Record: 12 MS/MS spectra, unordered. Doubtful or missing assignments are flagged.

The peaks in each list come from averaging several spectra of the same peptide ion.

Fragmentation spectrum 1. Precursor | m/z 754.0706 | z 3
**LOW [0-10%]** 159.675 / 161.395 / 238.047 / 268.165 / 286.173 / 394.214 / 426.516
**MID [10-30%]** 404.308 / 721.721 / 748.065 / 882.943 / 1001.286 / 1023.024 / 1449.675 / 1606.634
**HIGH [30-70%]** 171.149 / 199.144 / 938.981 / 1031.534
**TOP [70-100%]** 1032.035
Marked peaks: y11 at 1449.675 | y17^2+ at 1031.534 | b2 at 199.144 | b3 at 286.173 | y17-NH3^2+ at 1023.024 | b3-H2O at 268.165 | a2 at 171.149 | prec-H2O^3+ at 748.065
Ranked matches: {"VVSVLTVLHQDW[+15.9949]LNGKEYK[+15.9949]": "weak, 40%", "VVSVLTVLH[+15.9949]QDWLNGKEYK[+15.9949]": "very weak, 20%"}

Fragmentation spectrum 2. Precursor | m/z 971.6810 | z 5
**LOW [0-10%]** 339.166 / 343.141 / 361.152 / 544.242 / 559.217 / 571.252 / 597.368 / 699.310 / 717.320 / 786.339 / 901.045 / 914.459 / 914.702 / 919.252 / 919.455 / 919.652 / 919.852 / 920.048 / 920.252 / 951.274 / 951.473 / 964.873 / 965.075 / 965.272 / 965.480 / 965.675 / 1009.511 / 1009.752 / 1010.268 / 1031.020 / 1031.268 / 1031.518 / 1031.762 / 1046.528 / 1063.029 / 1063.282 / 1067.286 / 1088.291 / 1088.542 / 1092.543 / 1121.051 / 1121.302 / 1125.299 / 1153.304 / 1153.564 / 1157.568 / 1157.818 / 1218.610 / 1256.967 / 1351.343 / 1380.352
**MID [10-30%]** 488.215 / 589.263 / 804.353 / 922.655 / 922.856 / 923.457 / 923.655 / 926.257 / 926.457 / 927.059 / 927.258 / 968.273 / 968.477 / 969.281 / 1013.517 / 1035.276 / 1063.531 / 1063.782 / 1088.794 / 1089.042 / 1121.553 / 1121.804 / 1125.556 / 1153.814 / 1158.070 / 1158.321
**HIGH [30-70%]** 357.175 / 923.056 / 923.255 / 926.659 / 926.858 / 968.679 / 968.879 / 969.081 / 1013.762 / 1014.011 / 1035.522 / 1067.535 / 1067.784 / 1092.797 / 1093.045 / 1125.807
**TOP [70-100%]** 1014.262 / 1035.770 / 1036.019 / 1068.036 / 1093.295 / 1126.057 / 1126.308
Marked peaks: y6 at 597.368 | b3 at 357.175 | b4 at 488.215 | b5 at 589.263 | b6 at 717.320 | b7 at 804.353 | b3-H2O at 339.166 | b5-H2O at 571.252 | b6-H2O at 699.310 | b7-H2O at 786.339 | prec-NH3^5+ at 968.273 | prec-NH3^5+ M+1 at 968.477 | prec-NH3^5+ M+2 at 968.679 | prec-NH3^5+ M+3 at 968.879
Ranked matches: {"DIQMTQSPSTLSASVGDRVTITC[+57.0215]SASSRVGYMHWYQQKPGKAPK": "weak, 60%"}

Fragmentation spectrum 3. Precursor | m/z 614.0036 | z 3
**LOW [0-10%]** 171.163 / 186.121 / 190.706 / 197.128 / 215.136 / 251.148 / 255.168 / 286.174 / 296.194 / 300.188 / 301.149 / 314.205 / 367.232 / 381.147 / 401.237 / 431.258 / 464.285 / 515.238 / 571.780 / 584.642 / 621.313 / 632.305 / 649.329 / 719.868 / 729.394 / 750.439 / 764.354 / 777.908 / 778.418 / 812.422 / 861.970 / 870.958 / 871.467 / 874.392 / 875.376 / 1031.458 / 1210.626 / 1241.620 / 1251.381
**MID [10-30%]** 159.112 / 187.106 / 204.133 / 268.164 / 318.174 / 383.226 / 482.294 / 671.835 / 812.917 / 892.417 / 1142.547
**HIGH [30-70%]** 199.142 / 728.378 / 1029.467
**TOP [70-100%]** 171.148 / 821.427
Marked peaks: y5 at 649.329 | y6 at 764.354 | y7 at 892.417 | y8 at 1029.467 | y8^2+ at 515.238 | y9 at 1142.547 | y9^2+ at 571.780 | y10 at 1241.620 | y10^2+ at 621.313 | y11^2+ at 671.835 | y12^2+ at 728.378 | y13^2+ at 777.908 | y14^2+ at 821.427 | y15^2+ at 870.958 | b2 at 199.142 | b3 at 286.174 | y5-NH3 at 632.305 | y7-H2O at 874.392 | y7-NH3 at 875.376 | y12-NH3^2+ at 719.868 | y14-H2O^2+ at 812.422 | y14-NH3^2+ at 812.917 | b3-H2O at 268.164 | b4-H2O at 367.232 | a2 at 171.148 | internal-VS-CO at 159.112 | internal-VS at 187.106 | internal-LT-H2O at 197.128 | internal-LT at 215.136 | internal-LH at 251.148 | internal-VLT-H2O at 296.194 | internal-SVL at 300.188 | internal-VLT at 314.205 | internal-HQD at 381.147 | internal-SVLT at 401.237 | y13^2+ M+1 at 778.418
Ranked matches: {"VVSVLTVLHQDW[+15.9949]LNGK[+15.9949]": "very strong, 99%"}
Molecular formula: C83H134N22O25
Backbone bonds with an ion: 11 of 15
Residues the ladder does not order: W12-K16

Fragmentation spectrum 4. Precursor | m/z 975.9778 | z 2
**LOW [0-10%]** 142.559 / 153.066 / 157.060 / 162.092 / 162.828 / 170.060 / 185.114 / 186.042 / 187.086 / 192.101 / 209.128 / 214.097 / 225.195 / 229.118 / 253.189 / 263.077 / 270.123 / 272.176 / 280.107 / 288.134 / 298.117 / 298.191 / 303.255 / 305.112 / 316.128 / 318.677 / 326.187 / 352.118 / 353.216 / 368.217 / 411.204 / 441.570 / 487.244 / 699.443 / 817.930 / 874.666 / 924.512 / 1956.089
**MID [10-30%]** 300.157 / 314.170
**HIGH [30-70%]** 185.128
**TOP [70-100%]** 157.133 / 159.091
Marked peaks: b2 at 185.128 | b3 at 314.170 | a2 at 157.133 | internal-DI at 229.118 | internal-EW-CO at 288.134 | internal-EW-H2O at 298.117 | internal-LAD at 300.157 | internal-EW at 316.128 | immonium W at 159.091
Ranked matches: {"ALEWLADIWWDDKK[+162.0528]": "weak, 55%"}

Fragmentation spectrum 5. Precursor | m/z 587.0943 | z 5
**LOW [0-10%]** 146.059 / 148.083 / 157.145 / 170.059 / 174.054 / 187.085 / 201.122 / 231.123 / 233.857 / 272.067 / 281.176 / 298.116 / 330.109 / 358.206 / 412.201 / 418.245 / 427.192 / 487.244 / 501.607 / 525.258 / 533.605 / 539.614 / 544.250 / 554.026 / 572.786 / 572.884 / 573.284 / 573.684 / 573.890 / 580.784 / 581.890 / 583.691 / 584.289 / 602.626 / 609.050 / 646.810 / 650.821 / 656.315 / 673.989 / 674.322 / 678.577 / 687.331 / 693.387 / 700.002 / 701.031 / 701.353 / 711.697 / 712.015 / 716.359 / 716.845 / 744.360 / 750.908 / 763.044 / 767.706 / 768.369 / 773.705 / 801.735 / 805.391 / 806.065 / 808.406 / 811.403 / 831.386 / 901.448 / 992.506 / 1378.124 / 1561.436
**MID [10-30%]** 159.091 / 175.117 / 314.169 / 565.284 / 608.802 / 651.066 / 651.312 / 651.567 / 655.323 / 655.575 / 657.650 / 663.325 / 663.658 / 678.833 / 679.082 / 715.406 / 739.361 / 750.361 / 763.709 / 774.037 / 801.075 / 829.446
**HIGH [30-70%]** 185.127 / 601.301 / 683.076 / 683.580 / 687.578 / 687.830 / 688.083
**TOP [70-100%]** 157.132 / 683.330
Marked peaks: y1 at 175.117 | y3 at 418.245 | y6 at 715.406 | y6^2+ at 358.206 | y7 at 829.446 | y8 at 992.506 | y9^2+ at 565.284 | y11^2+ at 693.387 | y13^2+ at 808.406 | y14^2+ at 901.448 | y14^3+ at 601.301 | y18^3+ at 768.369 | y19^3+ at 806.065 | y22^5+ at 572.884 | b2 at 185.127 | b3 at 314.169 | a2 at 157.132 | prec-NH3^5+ at 583.691 | internal-DDKK at 487.244 | immonium W at 159.091
Ranked matches: {"ALEW[+15.9949]LADIW[+15.9949]WDDKKHYNPSLKDR": "strong, 85%", "ALEW[+15.9949]LADIWW[+15.9949]DDKKHYNPSLKDR": "very weak, 5%", "ALEWLADIW[+15.9949]W[+15.9949]DDKKHYNPSLKDR": "very weak, 5%"}
Molecular formula: C135H195N35O39
Backbone bonds with an ion: 14 of 22
Residues the ladder does not order: A6-W9, P18-L20, K21-D22

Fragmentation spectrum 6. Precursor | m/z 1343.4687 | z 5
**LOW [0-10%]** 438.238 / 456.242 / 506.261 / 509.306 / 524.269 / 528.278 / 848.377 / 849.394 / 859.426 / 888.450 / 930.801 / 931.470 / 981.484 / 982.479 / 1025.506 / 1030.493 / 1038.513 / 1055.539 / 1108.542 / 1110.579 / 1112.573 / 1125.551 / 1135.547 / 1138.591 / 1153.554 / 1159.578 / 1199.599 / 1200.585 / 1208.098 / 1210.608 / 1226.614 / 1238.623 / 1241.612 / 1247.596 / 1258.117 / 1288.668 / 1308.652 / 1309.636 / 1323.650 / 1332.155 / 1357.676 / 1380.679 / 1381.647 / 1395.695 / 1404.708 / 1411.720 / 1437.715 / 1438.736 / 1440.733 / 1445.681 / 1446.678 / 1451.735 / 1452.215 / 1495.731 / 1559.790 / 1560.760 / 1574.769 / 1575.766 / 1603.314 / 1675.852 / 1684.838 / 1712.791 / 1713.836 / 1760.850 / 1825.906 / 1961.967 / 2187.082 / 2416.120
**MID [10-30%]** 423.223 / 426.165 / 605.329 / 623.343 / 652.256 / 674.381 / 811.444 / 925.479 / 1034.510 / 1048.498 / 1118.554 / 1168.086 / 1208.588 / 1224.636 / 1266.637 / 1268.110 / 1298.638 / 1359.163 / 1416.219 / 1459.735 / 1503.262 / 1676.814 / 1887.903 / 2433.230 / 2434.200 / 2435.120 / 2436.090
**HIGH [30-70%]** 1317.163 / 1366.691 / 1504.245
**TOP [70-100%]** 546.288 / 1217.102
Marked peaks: y5 at 546.288 | y6 at 674.381 | y7 at 811.444 | y8 at 925.479 | y10 at 1138.591 | y11 at 1298.638 | y12 at 1411.720 | y13 at 1574.769 | y14 at 1675.852 | y17 at 1961.967 | y17^2+ at 981.484 | y22 at 2433.230 | y22^2+ at 1217.102 | y23^2+ at 1266.637 | y24^2+ at 1317.163 | y25^2+ at 1366.691 | y26^2+ at 1416.219 | y27^2+ at 1459.735 | y28^2+ at 1503.262 | y29^2+ at 1559.790 | y30^2+ at 1603.314 | y31^2+ at 1684.838 | b3 at 426.165 | b5 at 652.256 | b7 at 848.377 | b9 at 1048.498 | b10 at 1135.547 | b26^2+ at 1380.679 | y5-H2O at 528.278 | y16-NH3 at 1887.903 | y21-H2O^2+ at 1159.578 | y22-NH3 at 2416.120 | y22-H2O^2+ at 1208.098 | y22-NH3^2+ at 1208.588 | y23-NH3^2+ at 1258.117 | y24-NH3^2+ at 1308.652 | y25-H2O^2+ at 1357.676 | y33-H2O^2+ at 1760.850 | b9-H2O at 1030.493 | internal-PEPV at 423.223 | internal-QTYI at 506.261 | internal-PAVLQ at 509.306 | internal-PEPVT at 524.269 | internal-PEPVTV at 623.343 | b7 M+1 at 849.394 | y13 M+1 at 1575.766 | y22 M+1 at 2434.200
Ranked matches: {"DYFPEPVTVSWNSGALTSGVHTFPAVLQSSGLYSLSSVVTVPSSSLGTQTYIC[+57.0215]NVNHKPSNTK": "strong, 90%"}
Molecular formula: C299H459N77O97S
Backbone bonds with an ion: 26 of 62
Residues the ladder does not order: D1-F3, P4-E5, P6-V7, T8-V9, W11-V26, L27-L32, P42-L46, G47-Q49, N54-V55, P59-K63

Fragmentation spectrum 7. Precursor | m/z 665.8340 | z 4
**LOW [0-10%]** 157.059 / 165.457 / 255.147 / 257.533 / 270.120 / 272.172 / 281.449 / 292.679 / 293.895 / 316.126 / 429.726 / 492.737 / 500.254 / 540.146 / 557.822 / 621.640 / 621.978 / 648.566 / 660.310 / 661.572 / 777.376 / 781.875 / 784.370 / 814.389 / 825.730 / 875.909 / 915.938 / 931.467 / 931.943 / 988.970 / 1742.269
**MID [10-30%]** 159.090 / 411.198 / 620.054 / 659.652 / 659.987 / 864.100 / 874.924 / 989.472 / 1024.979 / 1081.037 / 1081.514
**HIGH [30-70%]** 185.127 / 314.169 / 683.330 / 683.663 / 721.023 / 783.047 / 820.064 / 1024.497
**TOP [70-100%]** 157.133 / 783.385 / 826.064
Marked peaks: y7^2+ at 429.726 | y12^2+ at 781.875 | y13^2+ at 874.924 | y14^2+ at 931.467 | y15^2+ at 988.970 | y15^3+ at 659.652 | y16^2+ at 1024.497 | y16^3+ at 683.330 | y17^2+ at 1081.037 | y17^3+ at 721.023 | y18^3+ at 783.047 | y19^3+ at 826.064 | b2 at 185.127 | b3 at 314.169 | b4 at 500.254 | a2 at 157.133 | prec-NH3^4+ at 661.572 | internal-EW at 316.126 | immonium W at 159.090 | y15^3+ M+1 at 659.987 | y16^3+ M+1 at 683.663 | y18^3+ M+1 at 783.385 | y15^2+ M+1 at 989.472
Ranked matches: {"ALEWLADIWW[+15.9949]DDK[+15.9949]KHYNPSLK": "weak, 60%", "ALEWLADIWWDDK[+15.9949]KH[+15.9949]YNPSLK": "very weak, 10%", "ALEWLADIW[+15.9949]WDDK[+15.9949]KHYNPSLK": "very weak, 10%", "ALEWLADIWWDDK[+15.9949]KHYNP[+15.9949]SLK": "very weak, 5%"}

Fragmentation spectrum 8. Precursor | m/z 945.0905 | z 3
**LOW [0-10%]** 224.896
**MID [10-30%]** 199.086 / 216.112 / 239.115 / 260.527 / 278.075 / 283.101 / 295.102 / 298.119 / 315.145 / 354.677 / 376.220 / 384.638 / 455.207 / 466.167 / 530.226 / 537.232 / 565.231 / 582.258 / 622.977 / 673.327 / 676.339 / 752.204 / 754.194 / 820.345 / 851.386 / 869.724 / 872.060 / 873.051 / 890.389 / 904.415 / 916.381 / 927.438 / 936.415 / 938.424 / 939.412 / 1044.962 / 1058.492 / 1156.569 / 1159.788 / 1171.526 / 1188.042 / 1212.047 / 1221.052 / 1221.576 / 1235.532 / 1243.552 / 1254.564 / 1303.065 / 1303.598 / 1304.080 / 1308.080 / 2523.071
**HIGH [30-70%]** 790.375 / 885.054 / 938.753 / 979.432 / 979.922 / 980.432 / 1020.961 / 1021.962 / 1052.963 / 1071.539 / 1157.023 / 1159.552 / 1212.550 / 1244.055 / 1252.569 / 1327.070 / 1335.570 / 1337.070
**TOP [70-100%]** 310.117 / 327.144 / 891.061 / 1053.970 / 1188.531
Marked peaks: y3 at 376.220 | y5 at 676.339 | y6 at 790.375 | y7 at 927.438 | y16^2+ at 979.432 | y17^2+ at 1052.963 | y19^2+ at 1159.552 | y20^2+ at 1188.042 | y7-H2O^2+ at 455.207 | y17-CH4SO^2+ at 1020.961 | y21-NH3^2+ at 1243.552 | b22-NH3^2+ at 1335.570 | prec-NH3^3+ at 939.412 | y16^2+ M+1 at 979.922 | y16^2+ M+2 at 980.432 | y21-NH3^2+ M+1 at 1244.055
Ranked matches: {"W[+15.9949]QQGNVFSC[+57.0215]SVM[+15.9949]HEALHNHYTQK": "moderate, 75%", "W[+15.9949]QQGNVFSC[+57.0215]SVMH[+15.9949]EALHNHYTQK": "very weak, 10%", "WQQGNVFSC[+57.0215]SVM[+15.9949]H[+15.9949]EALHNHYTQK": "very weak, 5%"}

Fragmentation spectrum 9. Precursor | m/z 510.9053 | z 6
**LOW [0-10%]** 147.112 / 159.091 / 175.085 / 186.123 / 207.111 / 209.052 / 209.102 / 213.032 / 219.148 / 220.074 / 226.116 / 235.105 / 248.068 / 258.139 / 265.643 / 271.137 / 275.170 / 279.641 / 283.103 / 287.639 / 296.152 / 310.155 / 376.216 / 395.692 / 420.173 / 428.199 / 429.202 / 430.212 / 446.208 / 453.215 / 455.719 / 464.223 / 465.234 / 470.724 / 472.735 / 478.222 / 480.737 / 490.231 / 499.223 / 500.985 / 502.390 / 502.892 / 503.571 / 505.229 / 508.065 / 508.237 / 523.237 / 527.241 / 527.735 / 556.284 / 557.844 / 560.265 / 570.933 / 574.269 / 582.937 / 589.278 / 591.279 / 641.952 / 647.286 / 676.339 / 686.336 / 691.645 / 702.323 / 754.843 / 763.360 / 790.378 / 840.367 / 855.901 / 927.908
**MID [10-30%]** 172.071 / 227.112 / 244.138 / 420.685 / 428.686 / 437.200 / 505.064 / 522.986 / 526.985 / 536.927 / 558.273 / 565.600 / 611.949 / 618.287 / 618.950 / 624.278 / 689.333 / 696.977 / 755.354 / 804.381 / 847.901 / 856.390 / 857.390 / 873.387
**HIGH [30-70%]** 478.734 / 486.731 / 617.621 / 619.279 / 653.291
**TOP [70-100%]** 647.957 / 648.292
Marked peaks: y1 at 147.112 | y2 at 275.170 | y3 at 376.216 | y5 at 676.339 | y5^3+ at 226.116 | y6 at 790.378 | y6^2+ at 395.692 | y7^2+ at 464.223 | y9^2+ at 556.284 | y11^2+ at 689.333 | y12^2+ at 754.843 | y12^3+ at 503.571 | y13^2+ at 804.381 | y14^2+ at 847.901 | y14^3+ at 565.600 | y15^2+ at 927.908 | y15^3+ at 618.950 | y16^3+ at 647.957 | y17^3+ at 696.977 | b2 at 244.138 | b3 at 446.208 | b4 at 574.269 | b4^2+ at 287.639 | b5 at 702.323 | b7 at 873.387 | b7^2+ at 437.200 | b8^2+ at 486.731 | b9^2+ at 560.265 | y2-NH3 at 258.139 | b2-NH3 at 227.112 | b3-H2O at 428.199 | b7-NH3^2+ at 428.686 | b8-NH3^2+ at 478.222 | prec-NH3^6+ at 508.065 | internal-GN at 172.071 | internal-FS-CO at 207.111 | internal-SC[+57.0215]-CO at 220.074 | internal-FS at 235.105 | internal-SC[+57.0215] at 248.068 | internal-GNV at 271.137 | immonium W at 159.091 | prec-NH3^6+ M+1 at 508.237 | y15^3+ M+1 at 619.279 | y16^3+ M+1 at 648.292
Ranked matches: {"SRW[+15.9949]QQGNVFSC[+57.0215]SVMHEALHNHYTQK": "strong, 95%"}
Molecular formula: C131H194N42O40S2
Backbone bonds with an ion: 19 of 24
Residues the ladder does not order: S1-R2, G6-N7, H15-E16, A17-L18, H21-Y22

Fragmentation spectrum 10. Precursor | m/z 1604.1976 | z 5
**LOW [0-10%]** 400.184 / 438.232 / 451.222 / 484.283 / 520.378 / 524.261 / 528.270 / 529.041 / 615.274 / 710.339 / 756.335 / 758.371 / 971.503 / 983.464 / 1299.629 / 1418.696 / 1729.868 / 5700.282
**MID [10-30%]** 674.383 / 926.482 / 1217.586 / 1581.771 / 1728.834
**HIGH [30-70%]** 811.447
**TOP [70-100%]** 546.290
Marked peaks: y5 at 546.290 | y6 at 674.383 | y7 at 811.447 | y8 at 926.482 | y11 at 1299.629 | y22^2+ at 1217.586 | b15 at 1418.696 | b16 at 1581.771 | b17 at 1728.834 | y5-H2O at 528.270 | b8-H2O at 615.274 | internal-PSNT at 400.184 | internal-YSLS at 451.222 | internal-PVTVS at 484.283
Ranked matches: {"STSGGTAALGC[+57.0215]LVKDYFPEPVTVSWNSGALTSGVHTFPAVLQSSGLYSLSSVVTVPSSSLGTQTYIC[+57.0215]NVN[+0.9840]HKPSNTK": "weak, 55%"}

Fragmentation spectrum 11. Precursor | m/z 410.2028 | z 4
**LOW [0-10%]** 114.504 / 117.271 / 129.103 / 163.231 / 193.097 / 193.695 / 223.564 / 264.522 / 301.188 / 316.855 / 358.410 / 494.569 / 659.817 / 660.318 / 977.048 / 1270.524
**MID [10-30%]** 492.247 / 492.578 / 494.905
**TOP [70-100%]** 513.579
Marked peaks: y10^2+ at 659.817 | y11^3+ at 494.569 | y12^3+ at 513.579 | b12^3+ at 492.578 | a2 at 129.103 | y11^3+ M+1 at 494.905 | y10^2+ M+1 at 660.318
Ranked matches: {"VGYMHWYQQKPGK[+15.9949]": "strong, 90%"}
Molecular formula: C76H108N20O19S
Backbone bonds with an ion: 4 of 12
Residues the ladder does not order: M4-G12

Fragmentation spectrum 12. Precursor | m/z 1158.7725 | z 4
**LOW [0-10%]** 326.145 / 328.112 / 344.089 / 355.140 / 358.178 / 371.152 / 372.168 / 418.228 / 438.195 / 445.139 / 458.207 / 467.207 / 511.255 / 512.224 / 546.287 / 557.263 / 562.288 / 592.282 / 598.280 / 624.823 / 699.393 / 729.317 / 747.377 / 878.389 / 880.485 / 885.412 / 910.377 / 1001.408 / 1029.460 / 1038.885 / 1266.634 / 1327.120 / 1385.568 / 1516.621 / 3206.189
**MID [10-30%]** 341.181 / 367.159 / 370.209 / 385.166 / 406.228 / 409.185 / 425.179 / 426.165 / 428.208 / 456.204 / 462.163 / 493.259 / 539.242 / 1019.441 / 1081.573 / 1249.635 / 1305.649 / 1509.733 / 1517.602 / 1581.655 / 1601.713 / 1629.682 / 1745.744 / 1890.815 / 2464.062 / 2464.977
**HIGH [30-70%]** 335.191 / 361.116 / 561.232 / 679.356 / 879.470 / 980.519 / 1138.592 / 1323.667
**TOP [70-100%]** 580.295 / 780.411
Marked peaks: y3 at 335.191 | y4 at 406.228 | y5 at 493.259 | y6 at 580.295 | y7 at 679.356 | y8 at 780.411 | y9 at 879.470 | y10 at 980.519 | y11 at 1081.573 | y12 at 1138.592 | y13 at 1266.634 | y14 at 1323.667 | y15 at 1509.733 | b5 at 561.232 | b7 at 729.317 | y6-H2O at 562.288 | y13-NH3 at 1249.635 | y13-H2O^2+ at 624.823 | y14-H2O at 1305.649 | internal-NMD at 361.116 | internal-WGQ at 372.168 | internal-PADT at 385.166 | internal-N[+0.9840]FY at 426.165 | internal-PADTA at 456.204 | internal-FYF at 458.207 | internal-TNMD at 462.163 | y9 M+1 at 880.485
Ranked matches: {"VTNMDPADTATYYC[+57.0215]ARDMIFN[+0.9840]FYFDVWGQGTTVTVSSASTK": "moderate, 75%", "VTNMDPADTATYYC[+57.0215]AR[+0.9840]DMIFNFYFDVWGQGTTVTVSSASTK": "very weak, 10%"}

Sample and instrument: Fragmentation was done with HCD.